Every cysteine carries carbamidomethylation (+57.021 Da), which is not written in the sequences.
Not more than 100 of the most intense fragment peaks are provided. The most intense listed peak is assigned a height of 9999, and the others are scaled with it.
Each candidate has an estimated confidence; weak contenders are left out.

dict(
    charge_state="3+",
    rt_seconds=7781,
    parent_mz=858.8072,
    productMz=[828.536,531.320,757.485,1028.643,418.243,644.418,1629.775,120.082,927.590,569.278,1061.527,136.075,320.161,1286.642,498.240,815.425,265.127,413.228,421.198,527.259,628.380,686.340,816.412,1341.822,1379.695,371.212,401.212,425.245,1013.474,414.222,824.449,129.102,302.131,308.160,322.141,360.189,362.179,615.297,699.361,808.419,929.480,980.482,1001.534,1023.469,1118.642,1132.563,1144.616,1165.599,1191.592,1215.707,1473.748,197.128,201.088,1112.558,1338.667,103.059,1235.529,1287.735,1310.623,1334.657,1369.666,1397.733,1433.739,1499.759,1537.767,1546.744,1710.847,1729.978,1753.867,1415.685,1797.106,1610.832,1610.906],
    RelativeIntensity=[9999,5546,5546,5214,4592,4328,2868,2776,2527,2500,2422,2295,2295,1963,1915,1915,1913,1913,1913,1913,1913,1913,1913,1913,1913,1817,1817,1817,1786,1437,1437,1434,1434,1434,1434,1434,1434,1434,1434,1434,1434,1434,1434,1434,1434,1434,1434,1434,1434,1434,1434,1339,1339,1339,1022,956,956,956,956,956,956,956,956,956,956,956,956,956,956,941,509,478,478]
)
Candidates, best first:
1. VGYTPDVLTDATAELTVALLLATAR: confident
Modified residues: none; Molecular formula: C115H192N28O38; Error: +1.8 ppm; Share of listed intensity explained: 47%; Cleavages seen: 12 of 24; Observed mass: 2573.400 Da; Residues the ladder does not order: V1-Y3, T4-L8, T9-D10, A13-L15, A22-R25
What each peak is: y4 418.243 | y5 531.320 | y6 644.418 | y7 757.485 | y8 828.536 | y9 927.590 | y10 1028.643 | y13 1341.822 | y17 1729.978 | b3 320.161 | b10 1061.527 | b11 1132.563 | b15 1546.744 | y4-NH3 401.212 | y16-H2O 1610.906 | b13-H2O 1286.642 | b14-H2O 1415.685 | b16-H2O 1629.775 | a2 129.102 | internal-AE 201.088 | internal-GYT 322.141 | internal-PDVL 425.245 | imm. Y 136.075

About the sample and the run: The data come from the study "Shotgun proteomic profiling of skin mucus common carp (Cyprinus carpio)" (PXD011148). Organism: Cyprinus carpio. The sample: material: skin mucus; treatment: Ichthyophthirius multifiliis exposure by cohabitation; time: 1 day post-exposure; group: exposed 1 day. Enzyme: trypsin. MS/MS acquired on TripleTOF 5600.